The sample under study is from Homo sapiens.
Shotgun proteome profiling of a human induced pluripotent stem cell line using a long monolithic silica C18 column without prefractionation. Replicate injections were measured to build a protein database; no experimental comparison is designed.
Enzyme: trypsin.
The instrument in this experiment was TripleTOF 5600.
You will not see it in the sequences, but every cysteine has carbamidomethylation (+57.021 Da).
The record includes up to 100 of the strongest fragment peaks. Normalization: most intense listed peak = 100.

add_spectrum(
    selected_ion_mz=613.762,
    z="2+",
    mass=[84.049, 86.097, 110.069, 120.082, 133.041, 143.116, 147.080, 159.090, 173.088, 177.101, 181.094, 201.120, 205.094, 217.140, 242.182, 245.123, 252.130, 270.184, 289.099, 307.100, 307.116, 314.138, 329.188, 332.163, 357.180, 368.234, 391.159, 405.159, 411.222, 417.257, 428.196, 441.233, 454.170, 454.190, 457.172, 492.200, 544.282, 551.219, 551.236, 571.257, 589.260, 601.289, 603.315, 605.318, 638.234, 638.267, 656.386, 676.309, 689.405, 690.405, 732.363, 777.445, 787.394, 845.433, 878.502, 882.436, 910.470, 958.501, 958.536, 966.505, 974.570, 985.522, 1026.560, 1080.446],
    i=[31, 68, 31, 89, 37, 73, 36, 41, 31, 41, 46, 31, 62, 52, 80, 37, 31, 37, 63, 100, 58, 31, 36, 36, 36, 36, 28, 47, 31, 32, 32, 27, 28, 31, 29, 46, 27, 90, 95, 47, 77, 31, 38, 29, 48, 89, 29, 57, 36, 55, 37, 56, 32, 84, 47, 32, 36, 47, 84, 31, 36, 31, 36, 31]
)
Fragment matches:
y3: 454.170
y4: 551.236
y5: 638.267
b2: 205.094
b6: 589.260
b10: 1080.446
y2-H2O: 289.099
b6-H2O: 571.257
a2: 177.101
immonium F: 120.082
immonium C(cam): 133.041
Top candidate: GFDPTASPFCQ
P(correct): 0.99
Modified residues: only the fixed ones | Monoisotopic mass: 1225.5074 Da | Intensity explained: 22% | Protein match: Zinc finger CCCH domain-containing protein 4 (ZC3H4, Q9UPT8) | Location: 1293-1303 | Taxon: Homo sapiens | Neutral mass: 1225.509 Da | Order not shown by the fragments: G1-F2, D3-A6, F9-C10